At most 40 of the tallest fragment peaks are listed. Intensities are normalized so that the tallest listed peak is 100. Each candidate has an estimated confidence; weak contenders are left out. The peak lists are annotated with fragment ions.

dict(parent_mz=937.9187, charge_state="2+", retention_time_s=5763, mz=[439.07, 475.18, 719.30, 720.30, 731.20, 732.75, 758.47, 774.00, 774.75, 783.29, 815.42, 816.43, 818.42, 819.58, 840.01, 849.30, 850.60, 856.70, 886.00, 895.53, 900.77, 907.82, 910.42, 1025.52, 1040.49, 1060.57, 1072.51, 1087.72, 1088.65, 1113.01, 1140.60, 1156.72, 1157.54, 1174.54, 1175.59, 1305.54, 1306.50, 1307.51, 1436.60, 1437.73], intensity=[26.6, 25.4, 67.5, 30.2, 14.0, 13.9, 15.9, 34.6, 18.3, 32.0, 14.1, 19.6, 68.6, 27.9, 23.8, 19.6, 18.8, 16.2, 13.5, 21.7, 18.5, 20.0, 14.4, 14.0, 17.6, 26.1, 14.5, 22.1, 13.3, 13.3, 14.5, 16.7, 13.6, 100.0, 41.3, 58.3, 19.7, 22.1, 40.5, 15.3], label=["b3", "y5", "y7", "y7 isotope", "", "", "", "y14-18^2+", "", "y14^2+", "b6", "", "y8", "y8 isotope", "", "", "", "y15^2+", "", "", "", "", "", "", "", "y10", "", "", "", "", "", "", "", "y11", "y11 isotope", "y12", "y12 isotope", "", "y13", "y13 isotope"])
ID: YFQMMNELVDEAADAK
Est. probability: 99%
Monoisotopic mass: 1873.8226 Da
Backbone bonds with an ion: 9 of 15

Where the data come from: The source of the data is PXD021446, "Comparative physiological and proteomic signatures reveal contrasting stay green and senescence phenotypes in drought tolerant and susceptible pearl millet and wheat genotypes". The study covers Triticum aestivum and [Pennisetum] glaucum subsp. monodii. Sample details: extract: total protein, SDS-PAGE pre-fractionated, in-gel tryptic digest. The protease here was trypsin. The fragmentation method was CID, and the measurements were made on LTQ Orbitrap Elite. Fragment masses are of low resolution, good to about 0.5 m/z.